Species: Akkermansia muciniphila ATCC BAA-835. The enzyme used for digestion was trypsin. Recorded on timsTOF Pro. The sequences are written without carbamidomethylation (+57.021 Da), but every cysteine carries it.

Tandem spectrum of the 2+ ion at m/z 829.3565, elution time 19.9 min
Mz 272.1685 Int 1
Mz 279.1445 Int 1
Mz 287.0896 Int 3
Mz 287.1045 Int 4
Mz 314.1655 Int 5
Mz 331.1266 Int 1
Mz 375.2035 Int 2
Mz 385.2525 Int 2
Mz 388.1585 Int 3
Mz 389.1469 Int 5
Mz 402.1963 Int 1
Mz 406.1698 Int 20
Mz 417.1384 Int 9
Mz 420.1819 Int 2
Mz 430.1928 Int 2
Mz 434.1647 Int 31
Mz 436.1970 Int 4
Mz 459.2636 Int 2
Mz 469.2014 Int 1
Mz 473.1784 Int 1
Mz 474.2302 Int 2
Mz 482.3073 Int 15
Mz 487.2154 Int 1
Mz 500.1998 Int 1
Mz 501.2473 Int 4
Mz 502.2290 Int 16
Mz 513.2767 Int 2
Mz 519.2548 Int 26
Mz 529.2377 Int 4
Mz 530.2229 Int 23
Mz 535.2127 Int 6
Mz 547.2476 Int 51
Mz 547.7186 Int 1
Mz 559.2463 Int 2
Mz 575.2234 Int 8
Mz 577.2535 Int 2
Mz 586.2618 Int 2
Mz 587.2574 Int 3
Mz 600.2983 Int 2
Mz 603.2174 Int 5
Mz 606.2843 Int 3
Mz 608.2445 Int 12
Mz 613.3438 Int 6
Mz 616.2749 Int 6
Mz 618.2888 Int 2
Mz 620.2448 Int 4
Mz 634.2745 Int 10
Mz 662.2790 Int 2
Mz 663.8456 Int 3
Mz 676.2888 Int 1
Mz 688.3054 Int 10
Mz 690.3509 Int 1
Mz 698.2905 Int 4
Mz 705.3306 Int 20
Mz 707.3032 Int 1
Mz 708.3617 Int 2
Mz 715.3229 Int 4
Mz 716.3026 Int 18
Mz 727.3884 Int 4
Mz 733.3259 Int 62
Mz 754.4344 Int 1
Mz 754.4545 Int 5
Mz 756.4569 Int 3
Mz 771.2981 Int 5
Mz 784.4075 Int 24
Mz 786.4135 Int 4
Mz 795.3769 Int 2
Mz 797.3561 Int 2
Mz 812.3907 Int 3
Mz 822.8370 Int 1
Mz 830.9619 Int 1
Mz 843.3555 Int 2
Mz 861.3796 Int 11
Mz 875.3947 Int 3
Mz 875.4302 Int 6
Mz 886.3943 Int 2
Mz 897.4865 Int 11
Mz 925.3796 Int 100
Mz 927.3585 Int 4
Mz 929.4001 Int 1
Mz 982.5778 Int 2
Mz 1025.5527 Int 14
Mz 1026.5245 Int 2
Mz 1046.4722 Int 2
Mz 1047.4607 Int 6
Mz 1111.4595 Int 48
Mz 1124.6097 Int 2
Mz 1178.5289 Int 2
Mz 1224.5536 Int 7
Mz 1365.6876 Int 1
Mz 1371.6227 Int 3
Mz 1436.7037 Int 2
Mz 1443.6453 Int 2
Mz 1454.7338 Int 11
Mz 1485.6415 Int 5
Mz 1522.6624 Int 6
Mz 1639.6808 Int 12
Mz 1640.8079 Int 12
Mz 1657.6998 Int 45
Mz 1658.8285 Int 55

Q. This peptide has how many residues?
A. 14 residues.

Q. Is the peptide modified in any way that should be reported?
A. Yes. Modification(s): oxidation on M13.

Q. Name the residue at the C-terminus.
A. Arginine, R.

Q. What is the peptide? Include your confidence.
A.
* DGNFIWPGYGDNM(ox)R, probability 0.99

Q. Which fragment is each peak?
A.
* 436.1970 = y3
* 608.2445 = y5
* 771.2981 = y6
* 925.3796 = y8
* 1111.4595 = y9
* 1224.5536 = y10
* 1371.6227 = y11
* 1485.6415 = y12
* 434.1647 = b4
* 547.2476 = b5
* 733.3259 = b6
* 707.3032 = y6-CH4SO
* 861.3796 = y8-CH4SO
* 1047.4607 = y9-CH4SO
* 547.7186 = y9-NH3++
* 417.1384 = b4-NH3
* 529.2377 = b5-H2O
* 530.2229 = b5-NH3
* 715.3229 = b6-H2O
* 716.3026 = b6-NH3
* 406.1698 = a4
* 519.2548 = a5
* 705.3306 = a6
* 797.3561 = p-CH4SO++
* 1657.6998 = p
* 375.2035 = internal NFI
Apparently also in the isolation window: GFAGSDVQIGNMPLPR, charge 2, m/z 829.91; its peaks: y2 272.1685, y3 385.2525, y4 482.3073, b6 535.2127, y5 613.3438, y6 727.3884, y7 784.4075, y9 1025.5527, y14 1454.7338